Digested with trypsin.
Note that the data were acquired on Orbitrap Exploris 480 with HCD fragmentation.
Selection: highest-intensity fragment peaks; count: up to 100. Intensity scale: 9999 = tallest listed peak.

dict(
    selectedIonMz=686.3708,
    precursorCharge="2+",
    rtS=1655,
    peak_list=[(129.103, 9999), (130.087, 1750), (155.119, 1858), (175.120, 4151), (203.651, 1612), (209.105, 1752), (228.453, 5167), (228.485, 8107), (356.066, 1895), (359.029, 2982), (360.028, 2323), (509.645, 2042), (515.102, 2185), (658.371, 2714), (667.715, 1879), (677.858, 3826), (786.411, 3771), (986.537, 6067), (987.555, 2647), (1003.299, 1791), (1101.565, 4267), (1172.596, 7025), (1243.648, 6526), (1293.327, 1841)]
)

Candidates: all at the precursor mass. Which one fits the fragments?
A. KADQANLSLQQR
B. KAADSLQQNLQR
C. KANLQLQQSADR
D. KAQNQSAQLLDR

Option B. b and y ions matched to peaks: 3 for A, 7 for B, 3 for C and 3 for D.

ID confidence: 99%
Labelled peaks:
y10	1172.596
y11	1243.648
y8	986.537
y9	1101.565
y1	175.120
parent-NH3++	677.858
y6	786.411
y5	658.371